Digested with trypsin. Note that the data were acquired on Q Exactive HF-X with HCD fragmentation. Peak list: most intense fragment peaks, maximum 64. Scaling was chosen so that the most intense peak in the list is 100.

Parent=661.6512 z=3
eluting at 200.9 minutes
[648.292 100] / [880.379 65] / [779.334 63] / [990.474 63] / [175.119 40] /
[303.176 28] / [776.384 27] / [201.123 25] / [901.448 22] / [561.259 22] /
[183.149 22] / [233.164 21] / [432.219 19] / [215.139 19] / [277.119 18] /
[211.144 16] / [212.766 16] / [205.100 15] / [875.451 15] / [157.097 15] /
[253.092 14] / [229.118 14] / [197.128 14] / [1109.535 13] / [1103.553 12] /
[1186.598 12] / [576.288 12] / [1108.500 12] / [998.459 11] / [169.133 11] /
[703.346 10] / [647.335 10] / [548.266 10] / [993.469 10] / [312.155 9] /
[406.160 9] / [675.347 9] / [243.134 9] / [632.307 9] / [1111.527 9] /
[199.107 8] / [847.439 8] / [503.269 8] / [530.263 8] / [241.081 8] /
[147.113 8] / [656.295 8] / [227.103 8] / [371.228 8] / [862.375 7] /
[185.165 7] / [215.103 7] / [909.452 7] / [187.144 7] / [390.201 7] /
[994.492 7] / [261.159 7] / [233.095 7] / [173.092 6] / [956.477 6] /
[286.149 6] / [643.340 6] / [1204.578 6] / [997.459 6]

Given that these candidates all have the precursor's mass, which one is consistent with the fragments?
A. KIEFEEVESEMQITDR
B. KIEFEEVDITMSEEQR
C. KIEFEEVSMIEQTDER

B = KIEFEEVDITMSEEQR.

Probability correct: 0.99
Annotated peaks: 175.119 is y1 | 187.144 is IT-CO internal | 197.128 is IT-H2O internal | 201.123 is EV-CO internal | 205.100 is TM-CO internal | 215.103 is VD internal | 215.139 is IT internal | 229.118 is EV internal | 233.095 is TM internal | 243.134 is IE internal | 277.119 is EF internal | 286.149 is y2-NH3 | 303.176 is y2 | 371.228 is b3 | 390.201 is IEF internal | 406.160 is EFE internal | 432.219 is y3 | 561.259 is y4 | 647.335 is b5 | 648.292 is y5 | 776.384 is b6 | 779.334 is y6 | 862.375 is y7-H2O | 875.451 is b7 | 880.379 is y7 | 990.474 is b8 | 993.469 is y8 | 1103.553 is b9 | 1108.500 is y9 | 1186.598 is b10-H2O